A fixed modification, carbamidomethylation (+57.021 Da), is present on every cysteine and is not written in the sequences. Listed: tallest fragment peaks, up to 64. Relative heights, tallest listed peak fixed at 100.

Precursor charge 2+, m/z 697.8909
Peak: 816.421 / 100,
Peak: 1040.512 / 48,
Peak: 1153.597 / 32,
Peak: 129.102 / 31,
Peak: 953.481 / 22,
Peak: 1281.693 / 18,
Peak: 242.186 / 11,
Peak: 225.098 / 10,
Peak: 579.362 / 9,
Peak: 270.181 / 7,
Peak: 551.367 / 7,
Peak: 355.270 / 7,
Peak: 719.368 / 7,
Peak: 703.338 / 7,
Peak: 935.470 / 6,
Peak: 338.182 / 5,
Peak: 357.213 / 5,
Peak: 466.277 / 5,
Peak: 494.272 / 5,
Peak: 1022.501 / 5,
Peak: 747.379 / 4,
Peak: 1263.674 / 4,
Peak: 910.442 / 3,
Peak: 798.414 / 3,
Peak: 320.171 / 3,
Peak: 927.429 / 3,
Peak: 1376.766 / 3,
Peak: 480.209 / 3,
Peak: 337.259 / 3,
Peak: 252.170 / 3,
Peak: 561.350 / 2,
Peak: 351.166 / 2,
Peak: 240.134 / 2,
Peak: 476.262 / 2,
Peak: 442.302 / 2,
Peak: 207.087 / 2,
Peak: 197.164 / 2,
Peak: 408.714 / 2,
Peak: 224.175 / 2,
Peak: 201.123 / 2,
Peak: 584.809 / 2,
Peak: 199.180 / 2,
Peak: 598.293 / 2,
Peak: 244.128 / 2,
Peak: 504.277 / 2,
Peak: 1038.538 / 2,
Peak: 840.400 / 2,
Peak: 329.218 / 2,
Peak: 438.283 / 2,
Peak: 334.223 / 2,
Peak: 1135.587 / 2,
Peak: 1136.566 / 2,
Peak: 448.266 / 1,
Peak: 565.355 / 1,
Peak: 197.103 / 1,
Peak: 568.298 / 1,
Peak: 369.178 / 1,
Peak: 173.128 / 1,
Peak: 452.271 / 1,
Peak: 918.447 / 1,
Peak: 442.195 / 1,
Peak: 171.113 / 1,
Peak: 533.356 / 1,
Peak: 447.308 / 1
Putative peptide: IKISHPSQRESL
Certainty: 0.99
Other contenders: nothing close
Formula: C60H103N19O19 | Precursor mass error: -0.4 ppm | Explained intensity: 75% | Bond coverage: 8 of 11 | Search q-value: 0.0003 | Protein's organism: Caenorhabditis elegans | Precursor neutral mass: 1393.767 Da | Residues whose order the peaks leave open: S7-Q8, R9-S11
Marked peaks: y4 = 504.277, y6 = 719.368, y7 = 816.421, y7(2+) = 408.714, y8 = 953.481, y9 = 1040.512, y10 = 1153.597, y11 = 1281.693, b2 = 242.186, b3 = 355.270, b4 = 442.302, b5 = 579.362, b11 = 1263.674, y2-H2O = 201.123, y7-H2O = 798.414, y8-H2O = 935.470, y9-H2O = 1022.501, y10-H2O = 1135.587, y10-NH3 = 1136.566, y10-H2O(2+) = 568.298, b2-H2O = 224.175, b3-H2O = 337.259, b5-H2O = 561.350, a5 = 551.367, int SH-CO = 197.103, int SH-H2O = 207.087, int SH = 225.098, int ISH-H2O = 320.171, int KIS = 329.218, int ISH = 338.182, int KISH = 466.277, int PSQRE = 598.293

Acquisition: The sample was sourced from Caenorhabditis elegans. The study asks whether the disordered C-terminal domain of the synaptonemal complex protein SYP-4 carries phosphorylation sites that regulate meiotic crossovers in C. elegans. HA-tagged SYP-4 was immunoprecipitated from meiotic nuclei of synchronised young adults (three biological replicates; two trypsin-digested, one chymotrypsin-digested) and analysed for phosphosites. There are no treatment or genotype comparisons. Experimental condition: strain: syp-4::ha(ie29); gfp::cosa-1(meIs8); genotype: HA-tagged SYP-4, GFP-tagged COSA-1; material: meiotic nuclei from germline; time: young adult (48 hours after L1); medium: peptone-enriched nematode growth medium with E. coli OP50; treatment: bait: anti-HA antibody (SYP-4::HA); extract: anti-HA immunoprecipitation, in-gel digestion. Protein cleavage by chymotrypsin.